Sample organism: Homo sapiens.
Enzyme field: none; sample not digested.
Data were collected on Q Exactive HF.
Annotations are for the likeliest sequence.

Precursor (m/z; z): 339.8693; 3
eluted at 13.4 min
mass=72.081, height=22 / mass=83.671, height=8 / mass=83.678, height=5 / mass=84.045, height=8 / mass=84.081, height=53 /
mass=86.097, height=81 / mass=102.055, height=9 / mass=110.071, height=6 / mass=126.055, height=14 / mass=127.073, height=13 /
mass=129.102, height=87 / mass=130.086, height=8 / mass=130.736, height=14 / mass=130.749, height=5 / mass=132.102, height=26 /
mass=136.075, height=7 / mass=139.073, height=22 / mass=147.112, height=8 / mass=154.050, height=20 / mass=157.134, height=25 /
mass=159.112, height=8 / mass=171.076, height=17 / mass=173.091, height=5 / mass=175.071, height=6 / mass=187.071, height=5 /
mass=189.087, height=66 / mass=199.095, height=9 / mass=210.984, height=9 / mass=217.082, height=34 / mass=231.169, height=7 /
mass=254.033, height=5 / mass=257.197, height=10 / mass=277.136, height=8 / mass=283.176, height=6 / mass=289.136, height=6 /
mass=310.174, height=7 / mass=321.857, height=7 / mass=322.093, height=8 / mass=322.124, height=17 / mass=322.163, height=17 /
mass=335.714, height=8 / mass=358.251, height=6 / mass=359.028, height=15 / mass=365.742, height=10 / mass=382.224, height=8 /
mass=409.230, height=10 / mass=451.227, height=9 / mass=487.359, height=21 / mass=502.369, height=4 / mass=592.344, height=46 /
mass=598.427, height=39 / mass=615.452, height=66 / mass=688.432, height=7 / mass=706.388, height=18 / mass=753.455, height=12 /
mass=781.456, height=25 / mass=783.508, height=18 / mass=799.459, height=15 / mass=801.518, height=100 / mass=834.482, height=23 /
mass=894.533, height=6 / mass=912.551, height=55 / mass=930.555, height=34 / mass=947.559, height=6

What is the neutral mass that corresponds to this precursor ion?
With 1.00728 as the proton mass, (m/z − 1.00728) × 3 = 1016.586 Da.

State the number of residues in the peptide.
It has 9 residues.

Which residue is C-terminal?
Residue: leucine or isoleucine (L/I).

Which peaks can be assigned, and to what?
  132.102 y1
  231.169 y2
  487.359 y4
  615.452 y5
  365.742 y6^2
  801.518 y7
  930.555 y8
  217.082 b2
  598.427 y5-NH3
  783.508 y7-H2O
  912.551 y8-H2O
  189.087 a2
  187.071 int. AD
  257.197 int. KK
  72.081 imm V
  84.045 imm E-H2O
  84.081 imm K-NH3
  86.097 imm L/I
  102.055 imm E

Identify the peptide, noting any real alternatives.
SEADKKKVL
ID confidence: probable
Other candidates: DTISNKKVL, unlikely
Different peptides fit this precursor.

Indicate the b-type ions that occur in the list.
b2.

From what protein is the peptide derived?
Heat shock 70 kDa protein 1A (HSPA1A, P0DMV8), residues 563 to 571.

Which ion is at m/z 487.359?
m/z 487.359 is due to y4, that is, the last 4 residues (KKVL), charge 1+.